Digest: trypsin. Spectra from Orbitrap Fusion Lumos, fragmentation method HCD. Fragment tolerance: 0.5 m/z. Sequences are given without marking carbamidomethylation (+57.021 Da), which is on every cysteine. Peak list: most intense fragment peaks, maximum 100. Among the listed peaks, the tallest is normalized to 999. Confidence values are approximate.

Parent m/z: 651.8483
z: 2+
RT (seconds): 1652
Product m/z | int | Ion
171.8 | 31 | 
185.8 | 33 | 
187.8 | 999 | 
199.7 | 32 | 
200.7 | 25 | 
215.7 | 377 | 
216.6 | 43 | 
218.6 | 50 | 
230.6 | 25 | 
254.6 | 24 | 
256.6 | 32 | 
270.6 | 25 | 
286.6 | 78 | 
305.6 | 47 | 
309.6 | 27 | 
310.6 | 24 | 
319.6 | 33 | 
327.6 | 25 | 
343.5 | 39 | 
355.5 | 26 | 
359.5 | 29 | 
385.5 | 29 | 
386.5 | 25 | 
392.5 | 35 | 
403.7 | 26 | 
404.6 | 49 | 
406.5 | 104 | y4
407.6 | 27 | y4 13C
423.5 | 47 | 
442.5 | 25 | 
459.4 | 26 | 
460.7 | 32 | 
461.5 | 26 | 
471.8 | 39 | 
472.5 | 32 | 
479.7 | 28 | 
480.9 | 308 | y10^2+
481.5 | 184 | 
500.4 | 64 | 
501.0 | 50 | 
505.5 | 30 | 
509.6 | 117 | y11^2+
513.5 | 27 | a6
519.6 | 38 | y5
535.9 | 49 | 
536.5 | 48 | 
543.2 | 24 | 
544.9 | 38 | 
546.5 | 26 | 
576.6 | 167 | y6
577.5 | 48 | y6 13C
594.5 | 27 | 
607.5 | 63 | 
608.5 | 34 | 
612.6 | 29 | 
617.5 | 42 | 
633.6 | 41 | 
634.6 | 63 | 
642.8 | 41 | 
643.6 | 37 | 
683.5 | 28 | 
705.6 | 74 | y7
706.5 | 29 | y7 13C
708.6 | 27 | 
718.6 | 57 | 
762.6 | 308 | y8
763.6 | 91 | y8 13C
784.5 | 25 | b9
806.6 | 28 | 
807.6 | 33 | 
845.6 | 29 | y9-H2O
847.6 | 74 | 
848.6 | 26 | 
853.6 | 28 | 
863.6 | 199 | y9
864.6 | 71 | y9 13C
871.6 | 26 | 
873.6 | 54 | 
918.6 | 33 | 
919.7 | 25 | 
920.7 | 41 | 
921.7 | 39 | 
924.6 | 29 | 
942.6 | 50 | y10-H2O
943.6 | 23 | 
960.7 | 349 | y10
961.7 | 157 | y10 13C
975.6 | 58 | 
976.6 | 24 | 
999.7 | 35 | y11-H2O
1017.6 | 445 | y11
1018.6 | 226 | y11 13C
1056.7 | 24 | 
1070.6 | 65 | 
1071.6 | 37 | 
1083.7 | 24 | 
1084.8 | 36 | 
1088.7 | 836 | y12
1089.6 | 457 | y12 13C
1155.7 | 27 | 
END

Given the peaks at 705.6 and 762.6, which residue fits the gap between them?
Gap 57.0: glycine (G), residue mass 57.0.

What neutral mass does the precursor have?
1301.682 Da; that is (m/z − 1.00728) times 2.

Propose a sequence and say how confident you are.
TIAGPTGEGLTSAK (99%)

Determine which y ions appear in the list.
y4, y5, y6, y7, y8, y9, y10, y11 and y12.

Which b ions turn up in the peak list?
b9.

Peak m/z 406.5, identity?
m/z 406.5: y4, the last 4 residues (TSAK), charge 1+.